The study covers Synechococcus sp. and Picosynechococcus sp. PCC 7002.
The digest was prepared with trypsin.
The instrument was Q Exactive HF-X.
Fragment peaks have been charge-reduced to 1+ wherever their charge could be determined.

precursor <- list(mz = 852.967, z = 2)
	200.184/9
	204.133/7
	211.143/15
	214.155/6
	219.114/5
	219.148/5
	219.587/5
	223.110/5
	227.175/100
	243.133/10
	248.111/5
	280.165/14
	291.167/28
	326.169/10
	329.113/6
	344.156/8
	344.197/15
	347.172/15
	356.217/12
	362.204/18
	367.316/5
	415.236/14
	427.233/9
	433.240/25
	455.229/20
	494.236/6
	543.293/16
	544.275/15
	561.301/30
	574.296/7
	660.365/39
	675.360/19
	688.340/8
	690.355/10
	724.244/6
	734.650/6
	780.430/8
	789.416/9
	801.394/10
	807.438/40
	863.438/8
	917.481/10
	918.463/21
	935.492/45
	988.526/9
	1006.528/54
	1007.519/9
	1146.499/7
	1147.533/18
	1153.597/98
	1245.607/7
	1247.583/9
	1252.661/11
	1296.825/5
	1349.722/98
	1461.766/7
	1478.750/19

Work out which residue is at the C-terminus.
K = lysine.

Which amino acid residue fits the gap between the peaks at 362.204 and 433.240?
A gap of 71.036 fits alanine (A), residue mass 71.037.

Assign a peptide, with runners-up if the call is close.
  LIEPVFAQFVQAASGK [firm]

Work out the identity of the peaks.
  227.175 b2
  1153.597 y11
  1349.722 y13
  1006.528 y10
  935.492 y9
  807.438 y8
  660.365 y7
  561.301 y6
  291.167 y3
  433.240 y5
  918.463 y9-NH3
  1478.750 y14
  675.360 y13++
  362.204 y4
  543.293 y6-H2O
  544.275 y6-NH3
  344.197 y4-H2O
  347.172 int FAQ
  415.236 y5-H2O
  356.217 b3
  1252.661 y12
  690.355 int PVFAQF
  917.481 y9-H2O
  326.169 int EPV
  243.133 int IE
  789.416 y8-H2O
  988.526 y10-H2O
  204.133 y2
  494.236 int FAQF
  219.114 int FA

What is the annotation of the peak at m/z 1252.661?
mz=1252.661; ion=y12; description=the last 12 residues (VFAQFVQAASGK), charge 1+